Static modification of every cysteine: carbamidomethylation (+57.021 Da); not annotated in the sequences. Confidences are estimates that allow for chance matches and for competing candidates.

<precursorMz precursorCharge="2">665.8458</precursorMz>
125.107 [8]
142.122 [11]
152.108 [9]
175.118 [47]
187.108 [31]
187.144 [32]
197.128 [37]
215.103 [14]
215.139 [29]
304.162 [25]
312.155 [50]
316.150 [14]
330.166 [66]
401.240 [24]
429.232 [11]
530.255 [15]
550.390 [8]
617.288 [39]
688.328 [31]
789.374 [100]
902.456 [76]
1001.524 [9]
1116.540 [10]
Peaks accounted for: y1 +R 175.118 | y2 +E 304.162 | y4 +PE 530.255 | y5 +S 617.288 | y6 +A 688.328 | y7 +T 789.374 | y8 +L 902.456 | y9 +V 1001.524 | y10 +D 1116.540 | b2 +LT 215.139 | b3 +D 330.166 | b4 +V 429.232 | b2-H2O 197.128 | b3-H2O 312.155 | a2 187.144 | a4 401.240 | int. DV-CO 187.108 | int. DV 215.103 | int. TDV 316.150
Potential peptides:
- LTDVLTASPEER (firm)
Modifications: none; Error: -0.4 ppm; Share of listed intensity explained: 95%; Cleavages seen: 9 of 11; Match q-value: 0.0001; From protein: D-inositol 3-phosphate glycosyltransferase (MTE01_27500, A0A4Y3QNH2); Position in protein: 373-384; Neutral mass: 1329.677 Da

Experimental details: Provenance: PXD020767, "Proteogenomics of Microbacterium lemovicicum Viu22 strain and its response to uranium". Sample source (organism): Microbacterium sp. LEw-1055. Experimental condition: strain: Viu22. The peptides result from digestion with trypsin. Spectrometer: Q Exactive HF.